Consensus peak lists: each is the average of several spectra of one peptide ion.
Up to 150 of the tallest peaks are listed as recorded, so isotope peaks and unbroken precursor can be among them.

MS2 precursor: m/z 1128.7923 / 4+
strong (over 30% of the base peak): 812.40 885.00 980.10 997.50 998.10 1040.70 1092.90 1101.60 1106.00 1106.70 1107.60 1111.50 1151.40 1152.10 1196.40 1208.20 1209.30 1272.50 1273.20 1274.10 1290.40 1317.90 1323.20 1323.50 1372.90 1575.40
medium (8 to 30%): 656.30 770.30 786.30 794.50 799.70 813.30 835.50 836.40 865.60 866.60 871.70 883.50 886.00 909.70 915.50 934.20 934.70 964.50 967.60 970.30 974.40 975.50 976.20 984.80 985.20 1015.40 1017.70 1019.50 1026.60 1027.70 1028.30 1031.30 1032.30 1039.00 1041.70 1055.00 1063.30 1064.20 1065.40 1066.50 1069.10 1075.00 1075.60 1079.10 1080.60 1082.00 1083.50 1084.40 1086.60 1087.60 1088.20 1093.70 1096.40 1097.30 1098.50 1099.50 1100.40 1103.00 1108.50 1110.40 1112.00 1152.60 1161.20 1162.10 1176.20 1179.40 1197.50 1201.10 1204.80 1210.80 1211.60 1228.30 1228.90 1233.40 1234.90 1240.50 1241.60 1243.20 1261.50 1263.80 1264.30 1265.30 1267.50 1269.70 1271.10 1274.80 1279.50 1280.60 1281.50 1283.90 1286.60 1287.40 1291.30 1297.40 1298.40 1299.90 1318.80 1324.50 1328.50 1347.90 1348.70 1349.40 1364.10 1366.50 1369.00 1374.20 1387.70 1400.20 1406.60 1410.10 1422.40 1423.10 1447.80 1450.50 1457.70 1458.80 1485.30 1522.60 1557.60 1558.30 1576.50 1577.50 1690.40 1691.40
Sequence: TALLDAAGVASLLTTAEAVVTEIPKEEKDPGMGAM[Oxidation]GGMGGGMGGGMF (prob. 25%); else TALLDAAGVASLLTTAEAVVTEIPKEEKDPGMGAMGGMGGGM[Oxidation]GGGMF (prob. 20%); else TALLDAAGVASLLTTAEAVVTEIPKEEKDPGM[Oxidation]GAMGGMGGGMGGGMF (prob. 20%); else TALLDAAGVASLLTTAEAVVTEIPKEEKDPGMGAMGGM[Oxidation]GGGMGGGMF (prob. 15%)
These differ only in where the modification sits.
Protein: 60 kDa heat shock protein, mitochondrial (Hspd1, P63039)
Organism: Rattus norvegicus
Annotation for the leading candidate: {"656.30": "b7 or y7", "770.30": "y9", "812.40": "b9", "813.30": "b9 iso1", "883.50": "b10", "980.10": "b29³⁺", "1015.40": "y12", "1083.50": "b12", "1084.40": "b12 iso1", "1103.00": "y23²⁺", "1106.00": "b23²⁺", "1151.40": "y24²⁺", "1208.20": "y25²⁺", "1233.40": "y14", "1272.50": "y26²⁺ or y15-H2O", "1290.40": "y15", "1291.30": "y15 iso1", "1323.20": "y27²⁺", "1347.90": "b27²⁺", "1372.90": "y28²⁺", "1457.70": "y30²⁺", "1557.60": "y32²⁺ or y18-H2O", "1575.40": "y18", "1576.50": "y18 iso1"}

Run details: This one is from Rattus norvegicus. Precursors were fragmented using CID. Fragment tolerance: 0.5 m/z.